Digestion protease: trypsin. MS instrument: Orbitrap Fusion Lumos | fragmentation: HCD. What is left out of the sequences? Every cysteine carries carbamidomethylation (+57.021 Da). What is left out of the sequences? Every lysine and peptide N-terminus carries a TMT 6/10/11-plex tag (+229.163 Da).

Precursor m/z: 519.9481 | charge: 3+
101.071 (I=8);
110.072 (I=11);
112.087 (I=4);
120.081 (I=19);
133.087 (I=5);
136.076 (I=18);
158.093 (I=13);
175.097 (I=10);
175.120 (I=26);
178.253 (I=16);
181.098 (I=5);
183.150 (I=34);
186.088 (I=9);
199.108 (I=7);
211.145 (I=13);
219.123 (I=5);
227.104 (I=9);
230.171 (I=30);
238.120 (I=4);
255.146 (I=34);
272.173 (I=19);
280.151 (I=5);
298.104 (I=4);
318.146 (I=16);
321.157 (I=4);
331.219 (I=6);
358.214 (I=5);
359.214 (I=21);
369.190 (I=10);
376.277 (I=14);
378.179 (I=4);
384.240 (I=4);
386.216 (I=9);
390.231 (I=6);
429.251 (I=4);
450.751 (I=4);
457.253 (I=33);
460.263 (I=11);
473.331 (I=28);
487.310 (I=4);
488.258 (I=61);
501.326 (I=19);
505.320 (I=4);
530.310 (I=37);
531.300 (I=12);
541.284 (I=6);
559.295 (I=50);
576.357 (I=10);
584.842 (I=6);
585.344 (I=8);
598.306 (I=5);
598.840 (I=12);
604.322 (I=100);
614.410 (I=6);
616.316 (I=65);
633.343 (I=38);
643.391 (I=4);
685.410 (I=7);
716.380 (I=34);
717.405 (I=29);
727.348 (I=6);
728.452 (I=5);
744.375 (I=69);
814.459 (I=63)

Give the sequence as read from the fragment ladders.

Precursor m/z = 519.9481, charge = 3+, neutral mass = 1556.822 Da.

y series from the C-terminal end, starting value H2O + H+ (19.018):
y1 175.120: +156.102 = R
y2 272.173: +97.053 = P
y3 386.216: +114.043 = N
y4 457.253: +71.037 = A
y5 604.322: +147.069 = F
y6 717.405: +113.083 = L/I
y7 814.459: +97.054 = P
Final y -> MH+: 743.37 = a gap that this step does not resolve

b ions: N-terminus first, starting mass one proton (1.007):
b1 359.214: +358.207 = E with the terminal +229.16
b2 488.258: +129.044 = E
b3 559.295: +71.037 = A
b4 616.316: +57.021 = G
b5 744.375: +128.059 = Q

Result: EEAGQPLFANPR, 1556.815 Da (calculated). These steps cannot tell L from I.

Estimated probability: 99%
Fragment matches:
  101.071 imm Q
  112.087 imm R-NH3
  120.081 imm F
  158.093 y1-NH3
  175.120 y1
  183.150 int PL-CO
  186.088 int GQ
  211.145 int PL
  230.171 whole tag
  255.146 y2-NH3
  272.173 y2
  331.219 a1
  358.214 int PLF
  359.214 b1
  369.190 y3-NH3
  386.216 y3
  429.251 int PLFA
  457.253 y4
  460.263 a2
  488.258 b2
  531.300 a3
  541.284 b3-H2O
  559.295 b3
  598.306 b4-H2O
  604.322 y5
  616.316 b4
  716.380 a5
  717.405 y6
  727.348 b5-NH3
  744.375 b5
  814.459 y7